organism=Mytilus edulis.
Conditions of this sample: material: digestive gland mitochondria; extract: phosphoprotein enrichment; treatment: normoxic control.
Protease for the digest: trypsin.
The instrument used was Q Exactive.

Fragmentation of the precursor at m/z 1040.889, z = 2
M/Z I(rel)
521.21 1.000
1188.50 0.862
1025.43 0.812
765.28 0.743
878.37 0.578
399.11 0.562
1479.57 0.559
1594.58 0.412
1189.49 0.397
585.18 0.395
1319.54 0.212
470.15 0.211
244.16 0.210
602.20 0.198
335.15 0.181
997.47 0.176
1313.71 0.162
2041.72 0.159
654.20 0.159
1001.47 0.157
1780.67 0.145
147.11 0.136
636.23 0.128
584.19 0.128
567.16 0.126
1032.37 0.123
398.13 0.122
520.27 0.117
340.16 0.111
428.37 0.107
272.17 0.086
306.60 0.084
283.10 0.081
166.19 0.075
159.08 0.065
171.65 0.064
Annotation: 335.15 [y2] | 521.21 [y4] | 636.23 [y5] | 765.28 [y6] | 878.37 [y7] | 1025.43 [y8] | 1188.50 [y9] | 1319.54 [y10] | 1479.57 [y11] | 1594.58 [y12] | 1780.67 [y14] | 602.20 [b6] | 283.10 [b3-H2O] | 398.13 [b4-H2O] | 399.11 [b4-NH3] | 470.15 [b5-NH3] | 584.19 [b6-H2O] | 585.18 [b6-NH3] | 1032.37 [prec-NH3^2]
Possible identities:
* QGDDADC[+57.0215]MYFIEDGEC[+57.0215]R (0.99)
Elemental formula: C83H121N23O34S3; Calculated mass: 2079.7608 Da; Bonds covered: 11 of 16; Protein's organism: Mytilus edulis; Order not fixed by the main ion series: Q1-D3, D4-A5, G14-E15, C16-R17